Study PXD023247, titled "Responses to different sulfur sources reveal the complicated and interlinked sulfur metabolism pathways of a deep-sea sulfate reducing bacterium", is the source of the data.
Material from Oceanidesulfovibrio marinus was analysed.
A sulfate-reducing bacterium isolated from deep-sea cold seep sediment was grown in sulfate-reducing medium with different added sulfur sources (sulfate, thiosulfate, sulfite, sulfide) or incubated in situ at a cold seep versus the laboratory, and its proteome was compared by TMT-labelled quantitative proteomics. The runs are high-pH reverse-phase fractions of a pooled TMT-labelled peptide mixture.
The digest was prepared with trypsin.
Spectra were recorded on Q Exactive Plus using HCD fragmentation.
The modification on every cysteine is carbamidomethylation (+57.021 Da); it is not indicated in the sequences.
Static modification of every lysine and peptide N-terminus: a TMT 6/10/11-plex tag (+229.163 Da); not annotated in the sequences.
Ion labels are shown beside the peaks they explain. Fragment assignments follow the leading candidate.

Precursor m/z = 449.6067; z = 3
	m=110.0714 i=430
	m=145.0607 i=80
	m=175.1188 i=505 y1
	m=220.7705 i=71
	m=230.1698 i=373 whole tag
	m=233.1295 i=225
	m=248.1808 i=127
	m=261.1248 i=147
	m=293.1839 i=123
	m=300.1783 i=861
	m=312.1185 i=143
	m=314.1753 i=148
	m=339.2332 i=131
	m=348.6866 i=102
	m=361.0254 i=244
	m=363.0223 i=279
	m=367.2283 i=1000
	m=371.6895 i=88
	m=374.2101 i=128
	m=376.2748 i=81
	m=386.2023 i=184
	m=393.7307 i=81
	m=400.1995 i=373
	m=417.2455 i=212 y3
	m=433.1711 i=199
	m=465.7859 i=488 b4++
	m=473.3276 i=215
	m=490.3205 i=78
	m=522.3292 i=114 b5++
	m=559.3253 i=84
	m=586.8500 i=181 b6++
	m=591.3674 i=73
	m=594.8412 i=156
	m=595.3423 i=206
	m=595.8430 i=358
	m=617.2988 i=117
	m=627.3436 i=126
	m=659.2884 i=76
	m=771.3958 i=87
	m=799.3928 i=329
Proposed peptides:
1. VKEDIER | 0.85
Modifications: only the fixed ones
Formula: C53[13C]8H105N13[15N]2O18
Theoretical neutral mass: 1345.7971 Da
Matched intensity: 21%
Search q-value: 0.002